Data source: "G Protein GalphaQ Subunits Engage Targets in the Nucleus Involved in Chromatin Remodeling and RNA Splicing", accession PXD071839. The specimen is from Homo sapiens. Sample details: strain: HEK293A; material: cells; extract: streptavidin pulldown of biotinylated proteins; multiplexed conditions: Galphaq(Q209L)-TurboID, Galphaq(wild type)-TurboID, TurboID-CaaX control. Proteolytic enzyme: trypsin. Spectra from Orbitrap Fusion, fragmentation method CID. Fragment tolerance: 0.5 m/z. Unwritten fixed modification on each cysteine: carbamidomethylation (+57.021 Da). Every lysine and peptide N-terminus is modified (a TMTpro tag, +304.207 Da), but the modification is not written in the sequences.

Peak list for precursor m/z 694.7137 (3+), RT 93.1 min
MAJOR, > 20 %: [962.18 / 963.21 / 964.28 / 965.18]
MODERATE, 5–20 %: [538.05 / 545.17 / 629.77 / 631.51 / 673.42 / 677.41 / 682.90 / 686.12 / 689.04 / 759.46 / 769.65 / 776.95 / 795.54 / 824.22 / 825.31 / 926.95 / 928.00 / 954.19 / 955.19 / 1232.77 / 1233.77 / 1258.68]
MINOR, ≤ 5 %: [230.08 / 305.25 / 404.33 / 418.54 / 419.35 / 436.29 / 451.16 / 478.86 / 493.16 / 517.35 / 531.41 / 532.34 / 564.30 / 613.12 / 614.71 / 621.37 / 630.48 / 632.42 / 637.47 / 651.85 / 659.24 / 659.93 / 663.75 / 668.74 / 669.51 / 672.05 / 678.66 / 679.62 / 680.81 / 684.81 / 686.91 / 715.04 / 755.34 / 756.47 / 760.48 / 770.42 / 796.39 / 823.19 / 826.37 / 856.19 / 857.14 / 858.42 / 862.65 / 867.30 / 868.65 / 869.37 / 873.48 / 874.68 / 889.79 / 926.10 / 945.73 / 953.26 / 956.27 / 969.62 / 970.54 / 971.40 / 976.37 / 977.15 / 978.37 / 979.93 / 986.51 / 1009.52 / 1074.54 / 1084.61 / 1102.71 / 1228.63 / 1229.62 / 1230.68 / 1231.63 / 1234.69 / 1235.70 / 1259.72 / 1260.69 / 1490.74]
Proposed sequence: MGPSFPSPKPGSER [90%]
Chemical formula: C80[13C]14H150N20[15N]4O26S; Bonds covered: 6 of 13; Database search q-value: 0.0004; Organism: Homo sapiens; Residues the ladder does not order: P3-S4, P6-S7, P8-K9, P10-R14
Fragment matches:
b1	436.29
b2	493.16
y5	545.17
y9(2+)	629.77
b4	677.41
precursor-18(3+)	689.04
b9(2+)	769.65
y12(2+)	795.54
y13(2+) or b5	824.22
y7	1074.54
y9	1258.68
y9 isotope	1259.72